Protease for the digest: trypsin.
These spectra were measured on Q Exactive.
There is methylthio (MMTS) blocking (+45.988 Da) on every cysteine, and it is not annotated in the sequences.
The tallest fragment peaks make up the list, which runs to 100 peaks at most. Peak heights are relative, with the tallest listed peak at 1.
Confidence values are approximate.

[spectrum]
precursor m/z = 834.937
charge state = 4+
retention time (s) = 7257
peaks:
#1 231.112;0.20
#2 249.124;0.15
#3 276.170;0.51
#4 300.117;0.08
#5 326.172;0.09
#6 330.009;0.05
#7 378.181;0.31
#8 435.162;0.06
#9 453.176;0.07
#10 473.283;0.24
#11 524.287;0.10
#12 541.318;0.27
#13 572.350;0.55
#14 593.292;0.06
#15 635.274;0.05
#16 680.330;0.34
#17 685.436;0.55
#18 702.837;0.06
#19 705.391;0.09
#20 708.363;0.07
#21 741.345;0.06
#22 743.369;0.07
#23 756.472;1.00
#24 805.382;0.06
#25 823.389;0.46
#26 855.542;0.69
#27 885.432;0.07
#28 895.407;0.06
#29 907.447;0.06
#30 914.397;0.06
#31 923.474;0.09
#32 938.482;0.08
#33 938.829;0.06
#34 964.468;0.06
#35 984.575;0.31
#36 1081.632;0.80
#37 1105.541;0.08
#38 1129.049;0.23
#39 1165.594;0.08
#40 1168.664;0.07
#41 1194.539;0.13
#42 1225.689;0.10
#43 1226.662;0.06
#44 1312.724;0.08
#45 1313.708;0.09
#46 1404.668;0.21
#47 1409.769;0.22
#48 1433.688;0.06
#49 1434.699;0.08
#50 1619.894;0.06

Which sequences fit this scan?
FTFKPSDPSEGAHTSKPLPSGSPEVALVNLAR
Probability: 0.99

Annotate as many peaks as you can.
y4 473.283, y5 +V 572.350, y6 +L 685.436, y7 +A 756.472, y8 +V 855.542, y9 +E 984.575, y10 +P 1081.632, y10++ 541.318, y11 +S 1168.664, y12 +G 1225.689, y13 +S 1312.724, y14 +P 1409.769, y14++ 705.391, y16 +PL 1619.894, y28+++ 938.482, b2 +FT 249.124, b4 +FK 524.287, b6 +PS 708.363, b7 +D 823.389, b18++ 964.468, b2-H2O 231.112, b3-H2O 378.181, b7-H2O 805.382, FK internal 276.170, PSD internal 300.117, PEV internal 326.172

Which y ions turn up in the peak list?
y4, y5, y6, y7, y8, y9, y10, y11, y12, y13, y14, y16 and y28.

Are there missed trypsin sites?
Zero.